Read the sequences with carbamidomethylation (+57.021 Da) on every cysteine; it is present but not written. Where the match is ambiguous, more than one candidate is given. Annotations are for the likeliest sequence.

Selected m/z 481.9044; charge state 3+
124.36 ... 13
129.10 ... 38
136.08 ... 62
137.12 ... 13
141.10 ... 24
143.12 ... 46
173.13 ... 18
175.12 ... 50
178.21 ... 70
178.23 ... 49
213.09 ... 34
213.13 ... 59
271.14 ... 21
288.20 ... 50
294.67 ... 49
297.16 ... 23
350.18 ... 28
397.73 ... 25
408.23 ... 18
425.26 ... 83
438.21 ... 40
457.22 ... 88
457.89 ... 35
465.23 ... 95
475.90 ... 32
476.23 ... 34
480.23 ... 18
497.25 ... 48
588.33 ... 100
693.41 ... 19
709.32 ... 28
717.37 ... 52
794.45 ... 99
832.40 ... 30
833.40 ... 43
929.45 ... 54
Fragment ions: y1 +R (175.12), y2 +L (288.20), y3 +H (425.26), y3^2 (213.13), y4 +Y (588.33), y4^2 (294.67), y5 +E (717.37), y6 +D (832.40), y7 +P (929.45), y7^2 (465.23), y5-18^2 (350.18), b4-18 (497.25), b6-18 (709.32), parent-18^3 (475.90), parent-17^3 (476.23), internal-PD (213.09), imm(Y) (136.08)
Shortlist:
  QK[GG]GSPDEYHLR - almost certain
Elemental formula: C61H94N20O21; Precursor error: +0.8 ppm; Explained intensity: 56%; From protein: E3 ubiquitin-protein ligase RNF168 (RNF168, Q8IYW5)

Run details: The origin of the sample is Homo sapiens. Experimental condition: strain: HEK293T; material: cells; genotype: mysterin RING finger and RZ finger mutant (H4014N/H4509A) overexpression; extract: K-ε-GG ubiquitin remnant peptide enrichment. The protease used was trypsin. Setup: Orbitrap Fusion Lumos, HCD.